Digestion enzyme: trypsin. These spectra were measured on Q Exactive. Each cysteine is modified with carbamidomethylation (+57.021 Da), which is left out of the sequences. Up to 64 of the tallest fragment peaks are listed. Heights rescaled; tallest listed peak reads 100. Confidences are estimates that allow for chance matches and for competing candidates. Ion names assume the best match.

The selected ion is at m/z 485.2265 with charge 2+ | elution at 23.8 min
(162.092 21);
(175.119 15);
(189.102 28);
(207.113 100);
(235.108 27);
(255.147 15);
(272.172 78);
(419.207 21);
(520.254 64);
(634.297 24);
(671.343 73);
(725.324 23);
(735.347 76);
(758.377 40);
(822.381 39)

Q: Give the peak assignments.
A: 175.119 -> y1+, 272.172 -> y2+, 419.207 -> y3+, 520.254 -> y4+, 634.297 -> y5+, 735.347 -> y6+, 822.381 -> y7+, 235.108 -> b2+, 255.147 -> y2-NH3+, 671.343 -> y6-CH4SO+, 758.377 -> y7-CH4SO+, 207.113 -> a2+

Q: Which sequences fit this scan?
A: FSTNTM(+15.99)PR (confident)

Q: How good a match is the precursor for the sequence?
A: Theoretical m/z 485.2266; mass error -0.1 ppm.

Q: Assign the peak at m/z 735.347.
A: Ion y6+ is the peak at m/z 735.347: the last 6 residues (TNTMPR), charge 1+.

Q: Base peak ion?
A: m/z 207.113 is due to a2+, that is, the first 2 residues (FS), charge 1+, minus CO.